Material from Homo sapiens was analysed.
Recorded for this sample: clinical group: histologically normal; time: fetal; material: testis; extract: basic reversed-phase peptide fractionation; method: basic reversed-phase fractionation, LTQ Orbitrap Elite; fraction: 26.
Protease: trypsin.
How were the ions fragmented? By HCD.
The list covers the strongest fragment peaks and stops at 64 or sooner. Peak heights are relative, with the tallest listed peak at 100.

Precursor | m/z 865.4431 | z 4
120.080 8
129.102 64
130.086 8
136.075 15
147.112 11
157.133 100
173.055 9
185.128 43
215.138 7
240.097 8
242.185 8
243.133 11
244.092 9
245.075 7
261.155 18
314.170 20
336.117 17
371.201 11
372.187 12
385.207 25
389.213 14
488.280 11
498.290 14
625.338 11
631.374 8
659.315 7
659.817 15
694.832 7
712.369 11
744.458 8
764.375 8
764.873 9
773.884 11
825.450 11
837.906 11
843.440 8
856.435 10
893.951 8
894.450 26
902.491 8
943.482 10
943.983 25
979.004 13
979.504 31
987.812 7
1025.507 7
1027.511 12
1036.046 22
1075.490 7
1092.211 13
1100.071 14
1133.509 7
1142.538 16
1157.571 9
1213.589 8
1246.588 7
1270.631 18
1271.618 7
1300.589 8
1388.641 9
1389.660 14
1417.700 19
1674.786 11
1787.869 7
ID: AIEALKEFNEDGALAVLQQ[Deamidated]FKDSDLSHVQNK - medium / AIEALKEFNEDGALAVLQ[Deamidated]QFKDSDLSHVQNK - very low
The peaks do not settle the modification site.
Observed mass: 3457.743 Da
Marked peaks, assuming the first: 120.080 immonium F, 129.102 y1-H2O, 130.086 y1-NH3, 147.112 y1, 157.133 a2, 173.055 int(DG), 185.128 b2, 215.138 int(IE-CO), 242.185 int(LK), 243.133 int(IE), 244.092 int(NE), 245.075 int(ED), 261.155 y2, 314.170 b3, 371.201 y3-H2O, 372.187 y3-NH3, 385.207 b4, 389.213 y3, 488.280 y4, 498.290 b5, 625.338 y5, 659.315 b12++, 694.832 b13++, 712.369 y6, 764.873 y13-H2O++, 773.884 y13++, 825.450 y7, 837.906 y14++, 894.450 y15++, 902.491 b8, 943.983 y16++, 979.504 y17++, 987.812 y26+++, 1025.507 y27+++, 1027.511 y9, 1036.046 y18++, 1092.211 y29+++, 1100.071 y20++, 1142.538 y10, 1157.571 y21++, 1213.589 y22-NH3++, 1270.631 y11, 1300.589 b12-NH3, 1417.700 y12, 1674.786 y14, 1787.869 y15